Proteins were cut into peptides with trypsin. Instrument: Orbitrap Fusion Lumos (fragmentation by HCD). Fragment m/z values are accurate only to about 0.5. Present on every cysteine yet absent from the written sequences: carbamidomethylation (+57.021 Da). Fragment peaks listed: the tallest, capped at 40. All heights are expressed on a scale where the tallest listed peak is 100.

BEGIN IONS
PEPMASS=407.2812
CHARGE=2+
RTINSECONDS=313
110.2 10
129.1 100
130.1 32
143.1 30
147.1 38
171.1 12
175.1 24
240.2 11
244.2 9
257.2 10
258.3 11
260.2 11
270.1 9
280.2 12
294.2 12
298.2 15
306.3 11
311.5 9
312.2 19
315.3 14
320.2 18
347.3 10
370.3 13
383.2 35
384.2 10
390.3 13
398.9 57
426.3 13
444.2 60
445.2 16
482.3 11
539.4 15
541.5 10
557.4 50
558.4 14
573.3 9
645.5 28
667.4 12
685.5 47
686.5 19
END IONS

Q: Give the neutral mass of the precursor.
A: The expression (m/z − 1.00728) × 2 evaluates to 812.548 Da.

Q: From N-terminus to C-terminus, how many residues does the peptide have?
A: Residue count: 7.

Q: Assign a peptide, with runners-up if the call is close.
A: KKLPSLK
Assignment confidence: high
Could also be: none found

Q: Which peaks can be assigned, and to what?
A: 129.1 (y1-H2O), 147.1 (y1), 240.2 (b2-NH3), 257.2 (b2), 260.2 (y2), 347.3 (y3), 370.3 (b3), 426.3 (y4-H2O), 444.2 (y4), 445.2 (y4+i), 539.4 (y5-H2O), 557.4 (y5), 558.4 (y5+i), 667.4 (b6), 685.5 (y6), 686.5 (y6+i)

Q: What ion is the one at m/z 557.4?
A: The identity of the m/z 557.4 peak is y5: the last 5 residues (LPSLK), charge 1+.